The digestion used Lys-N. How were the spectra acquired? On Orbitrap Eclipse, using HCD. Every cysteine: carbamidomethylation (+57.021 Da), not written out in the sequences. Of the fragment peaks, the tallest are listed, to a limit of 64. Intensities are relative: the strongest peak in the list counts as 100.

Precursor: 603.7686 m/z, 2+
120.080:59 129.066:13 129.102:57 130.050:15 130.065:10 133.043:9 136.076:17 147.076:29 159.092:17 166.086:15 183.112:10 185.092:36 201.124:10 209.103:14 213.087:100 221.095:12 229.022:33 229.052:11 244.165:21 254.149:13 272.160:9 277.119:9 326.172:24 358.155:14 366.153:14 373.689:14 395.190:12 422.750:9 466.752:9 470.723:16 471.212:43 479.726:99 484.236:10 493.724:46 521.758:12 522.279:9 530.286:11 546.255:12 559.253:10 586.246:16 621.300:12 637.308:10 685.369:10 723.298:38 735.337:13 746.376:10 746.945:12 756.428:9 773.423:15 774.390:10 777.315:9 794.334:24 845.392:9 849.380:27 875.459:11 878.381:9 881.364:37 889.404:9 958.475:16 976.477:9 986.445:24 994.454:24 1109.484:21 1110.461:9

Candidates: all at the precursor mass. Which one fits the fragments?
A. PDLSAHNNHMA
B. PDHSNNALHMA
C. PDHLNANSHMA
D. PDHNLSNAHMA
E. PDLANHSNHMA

PDLSAHNNHMA, option A. Matched b and y ions: 17 for A, 9 for B, 9 for C, 9 for D and 12 for E.

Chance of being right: 99%
Fragment annotation: a(2) (185.092) | b(2) (213.087) | y(2) (221.095) | LSA-H2O internal (254.149) | LSA internal (272.160) | b(3) (326.172) | y(3) (358.155) | HNN internal (366.153) | b(4)-H2O (395.190) | b(5) (484.236) | b(9)++ (493.724) | b(10)++ (559.253) | y(5) (586.246) | b(6) (621.300) | y(6) (723.298) | b(7) (735.337) | y(7)-NH3 (777.315) | y(7) (794.334) | b(8) (849.380) | y(8) (881.364) | b(9) (986.445) | y(9) (994.454) | y(10) (1109.484)